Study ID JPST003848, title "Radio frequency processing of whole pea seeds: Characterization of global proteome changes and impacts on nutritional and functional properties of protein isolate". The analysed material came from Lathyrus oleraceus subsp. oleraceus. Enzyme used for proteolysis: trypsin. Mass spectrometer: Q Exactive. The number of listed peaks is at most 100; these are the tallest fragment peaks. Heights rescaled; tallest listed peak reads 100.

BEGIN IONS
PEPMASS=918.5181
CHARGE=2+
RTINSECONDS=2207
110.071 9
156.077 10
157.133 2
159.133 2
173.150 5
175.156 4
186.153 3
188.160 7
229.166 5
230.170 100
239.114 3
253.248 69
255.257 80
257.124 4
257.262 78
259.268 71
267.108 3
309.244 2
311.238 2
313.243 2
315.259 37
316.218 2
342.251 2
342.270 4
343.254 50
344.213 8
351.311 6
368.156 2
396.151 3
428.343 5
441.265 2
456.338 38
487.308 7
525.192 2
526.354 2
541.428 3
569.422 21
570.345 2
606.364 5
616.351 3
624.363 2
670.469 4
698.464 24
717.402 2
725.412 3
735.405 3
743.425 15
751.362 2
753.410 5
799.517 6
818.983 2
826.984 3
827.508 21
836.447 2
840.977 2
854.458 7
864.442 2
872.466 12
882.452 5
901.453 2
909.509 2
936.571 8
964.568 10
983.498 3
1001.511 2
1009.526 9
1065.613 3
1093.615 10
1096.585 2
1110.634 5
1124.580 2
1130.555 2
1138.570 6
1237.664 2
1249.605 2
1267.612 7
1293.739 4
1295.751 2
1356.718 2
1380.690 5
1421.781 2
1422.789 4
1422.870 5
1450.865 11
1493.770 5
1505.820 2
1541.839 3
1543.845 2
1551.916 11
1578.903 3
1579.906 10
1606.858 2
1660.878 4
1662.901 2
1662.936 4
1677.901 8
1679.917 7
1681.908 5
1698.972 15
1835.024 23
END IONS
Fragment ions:
* 156.077 = y1
* 257.124 = y2
* 743.425 = y4
* 872.466 = y5
* 1009.526 = y6
* 1138.570 = y7
* 1267.612 = y8
* 1380.690 = y9
* 1493.770 = y10
* 343.254 = b1
* 456.338 = b2
* 569.422 = b3
* 698.464 = b4
* 827.508 = b5
* 964.568 = b6
* 1093.615 = b7
* 1450.865 = b8
* 1579.906 = b9
* 840.977 = b10(2+)
* 239.114 = y2-H2O
* 368.156 = y3-H2O
* 725.412 = y4-H2O
* 854.458 = y5-H2O
* 1249.605 = y8-H2O
* 1662.936 = b10-H2O
* 315.259 = a1
* 428.343 = a2
* 541.428 = a3
* 670.469 = a4
* 799.517 = a5
* 936.571 = a6
* 1065.613 = a7
* 1422.870 = a8
* 1551.916 = a9
* 909.509 = precursor-H2O(2+)
* 396.151 = int EEH
* 525.192 = int EEHE
* 616.351 = int EK[+229.1629]E
* 624.363 = int HEK[+229.1629]
* 717.402 = int EK[+229.1629]ET
* 753.410 = int EHEK[+229.1629]
* 110.071 = imm. H
* 230.170 = cleaved tag
Rank 1: [+229.1629]-ILLEEHEK[+229.1629]ETH [0.99]
Modified residues: a TMT 6/10/11-plex tag on the N-terminus and a TMT 6/10/11-plex tag on K8; Molecular formula: C76[13C]8H136N18[15N]2O25; Theoretical neutral mass: 1835.0195 Da; Error: +1.2 ppm; Matched intensity: 50%; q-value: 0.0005; Observed mass: 1835.022 Da; Order not fixed by the main ion series: none